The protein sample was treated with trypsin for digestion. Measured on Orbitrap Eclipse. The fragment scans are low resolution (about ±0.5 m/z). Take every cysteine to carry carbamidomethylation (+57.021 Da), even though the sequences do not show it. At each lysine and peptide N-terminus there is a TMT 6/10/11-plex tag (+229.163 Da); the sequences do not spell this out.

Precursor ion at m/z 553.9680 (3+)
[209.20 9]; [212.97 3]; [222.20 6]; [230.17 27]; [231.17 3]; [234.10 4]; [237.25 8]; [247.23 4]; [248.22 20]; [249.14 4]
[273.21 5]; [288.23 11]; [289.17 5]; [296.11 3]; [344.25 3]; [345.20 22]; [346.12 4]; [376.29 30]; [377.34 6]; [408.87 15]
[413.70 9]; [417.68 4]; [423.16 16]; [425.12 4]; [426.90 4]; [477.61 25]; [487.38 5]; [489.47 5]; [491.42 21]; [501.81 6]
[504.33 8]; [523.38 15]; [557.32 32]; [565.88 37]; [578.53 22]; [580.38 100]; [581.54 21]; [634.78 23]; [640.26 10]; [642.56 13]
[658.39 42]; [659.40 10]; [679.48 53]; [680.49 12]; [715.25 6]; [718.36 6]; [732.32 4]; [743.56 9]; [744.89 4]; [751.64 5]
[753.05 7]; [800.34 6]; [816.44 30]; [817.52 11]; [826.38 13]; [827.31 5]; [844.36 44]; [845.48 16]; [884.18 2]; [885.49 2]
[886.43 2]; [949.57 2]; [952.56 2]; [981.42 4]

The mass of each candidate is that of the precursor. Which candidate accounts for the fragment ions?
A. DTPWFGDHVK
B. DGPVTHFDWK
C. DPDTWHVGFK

C fits best. Matched b and y ions stand at 4 for A, 5 for B and 14 for C.

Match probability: 99%
What each peak is: [(345.20, "b1"), (376.29, "y1"), (377.34, "y1 13C"), (408.87, "y5(2+)"), (413.70, "b5-H2O(2+)"), (423.16, "b5(2+)"), (491.42, "b6(2+)"), (501.81, "y6(2+)"), (523.38, "y2"), (557.32, "b3"), (580.38, "y3"), (581.54, "y3 13C"), (640.26, "b4-H2O"), (658.39, "b4 or y9(2+)"), (679.48, "y4"), (680.49, "y4 13C"), (816.44, "y5"), (817.52, "y5 13C"), (826.38, "b5-H2O"), (827.31, "b5-H2O 13C"), (844.36, "b5"), (845.48, "b5 13C"), (981.42, "b6")]